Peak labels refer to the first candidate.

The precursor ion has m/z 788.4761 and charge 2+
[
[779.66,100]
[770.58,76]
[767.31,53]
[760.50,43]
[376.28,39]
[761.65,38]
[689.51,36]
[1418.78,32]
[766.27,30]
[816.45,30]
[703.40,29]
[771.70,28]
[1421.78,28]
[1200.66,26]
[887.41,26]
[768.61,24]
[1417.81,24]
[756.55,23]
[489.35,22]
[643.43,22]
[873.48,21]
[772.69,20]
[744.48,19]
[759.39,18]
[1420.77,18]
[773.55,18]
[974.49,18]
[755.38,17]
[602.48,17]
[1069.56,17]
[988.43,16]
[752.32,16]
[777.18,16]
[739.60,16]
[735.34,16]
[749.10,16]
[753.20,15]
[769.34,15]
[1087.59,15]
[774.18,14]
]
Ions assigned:
376.28 → y1
489.35 → y2
602.48 → y3
689.51 → y4
703.40 → b5
760.50 → y5
779.66 → p-H2O²⁺
816.45 → b6
873.48 → y6
887.41 → b7
974.49 → b8
1069.56 → b9-H2O
1087.59 → b9
1200.66 → b10
Likeliest peptide: [TMT6plex]-NSGSQLASLLK[TMT6plex], 0.99
Modified residues: a TMT 6/10/11-plex tag on the N-terminus and a TMT 6/10/11-plex tag on K11; Molecular formula: C63[13C]8H124N16[15N]2O21; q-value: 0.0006; Protein match: NAD(+) hydrolase SARM1 (Sarm1, Q6PDS3); Residues: 571-581; Measured neutral mass: 1574.938 Da; Order not shown by the fragments: N1-Q5

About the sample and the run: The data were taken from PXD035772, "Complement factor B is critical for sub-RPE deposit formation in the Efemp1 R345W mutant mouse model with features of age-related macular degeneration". Organism of origin: Mus musculus. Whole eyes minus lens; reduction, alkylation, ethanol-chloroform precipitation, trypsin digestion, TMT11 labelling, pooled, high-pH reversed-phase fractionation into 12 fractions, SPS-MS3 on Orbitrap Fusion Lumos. The sample was digested using trypsin. The instrument in this experiment was Orbitrap Fusion Lumos; ions were fragmented by CID. Low-resolution MS/MS; allow 0.5 m/z on fragment masses.